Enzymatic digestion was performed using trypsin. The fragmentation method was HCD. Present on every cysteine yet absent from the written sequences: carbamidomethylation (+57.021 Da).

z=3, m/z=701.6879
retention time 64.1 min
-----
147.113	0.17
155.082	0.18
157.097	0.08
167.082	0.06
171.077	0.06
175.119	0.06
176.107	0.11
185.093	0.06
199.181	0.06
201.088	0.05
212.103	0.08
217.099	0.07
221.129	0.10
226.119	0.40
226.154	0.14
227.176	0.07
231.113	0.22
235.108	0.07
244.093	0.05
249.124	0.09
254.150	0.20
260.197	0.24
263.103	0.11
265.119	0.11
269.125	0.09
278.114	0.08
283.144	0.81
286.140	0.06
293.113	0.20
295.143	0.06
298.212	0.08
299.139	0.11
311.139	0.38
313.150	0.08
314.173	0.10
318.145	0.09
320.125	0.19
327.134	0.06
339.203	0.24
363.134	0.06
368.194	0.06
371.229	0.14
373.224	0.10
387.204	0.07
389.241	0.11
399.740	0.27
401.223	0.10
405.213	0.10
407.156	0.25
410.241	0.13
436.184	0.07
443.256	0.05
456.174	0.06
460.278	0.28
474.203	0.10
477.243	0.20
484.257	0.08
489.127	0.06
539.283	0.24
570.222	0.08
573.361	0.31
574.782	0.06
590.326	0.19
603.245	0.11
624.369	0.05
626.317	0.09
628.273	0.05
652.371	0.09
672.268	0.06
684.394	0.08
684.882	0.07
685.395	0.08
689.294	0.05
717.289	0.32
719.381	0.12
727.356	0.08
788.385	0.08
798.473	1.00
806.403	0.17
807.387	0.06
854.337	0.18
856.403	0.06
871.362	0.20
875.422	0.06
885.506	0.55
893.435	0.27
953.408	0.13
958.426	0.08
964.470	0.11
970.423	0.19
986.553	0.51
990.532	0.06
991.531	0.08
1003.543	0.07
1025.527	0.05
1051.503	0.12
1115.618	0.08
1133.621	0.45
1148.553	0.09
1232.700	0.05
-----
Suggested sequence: FYYENPGVFTSPQLAELK
Estimated confidence: 99%
Chemical formula: C100H143N21O29 | Theoretical neutral mass: 2102.0361 Da | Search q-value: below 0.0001 | Residues whose order the peaks leave open: F1-Y2, P6-G7, P12-Q13
Peak annotations:
* 147.113 = y1
* 155.082 = int. PG
* 157.097 = int. GV
* 167.082 = int. SP-H2O
* 185.093 = int. SP
* 201.088 = int. AE
* 212.103 = int. NP
* 221.129 = int. FT-CO
* 226.119 = int. PQ
* 231.113 = int. FT-H2O
* 244.093 = int. EN
* 249.124 = int. FT
* 254.150 = int. PGV
* 260.197 = y2
* 265.119 = int. YE-CO
* 269.125 = int. NPG
* 283.144 = a2
* 286.140 = int. TSP
* 293.113 = int. YE
* 295.143 = int. SPQ-H2O
* 299.139 = int. YY-CO
* 311.139 = b2
* 313.150 = int. SPQ
* 314.173 = int. LAE
* 327.134 = int. YY
* 339.203 = int. PQL
* 368.194 = int. NPGV
* 371.229 = y3-H2O
* 389.241 = y3
* 399.740 = y7²⁺
* 405.213 = int. GVFT
* 407.156 = int. YEN
* 410.241 = int. PQLA
* 443.256 = y8²⁺
* 456.174 = int. YYE
* 460.278 = y4
* 474.203 = b3
* 539.283 = int. PQLAE
* 570.222 = int. YYEN
* 573.361 = y5
* 603.245 = b4
* 652.371 = int. PQLAEL
* 684.394 = y6-NH3
* 684.882 = y13-H2O²⁺
* 689.294 = a5
* 717.289 = b5
* 798.473 = y7
* 854.337 = b7-NH3
* 871.362 = b7
* 885.506 = y8
* 953.408 = b8-NH3
* 970.423 = b8
* 986.553 = y9
* 1115.618 = y10-H2O
* 1133.621 = y10
* 1232.700 = y11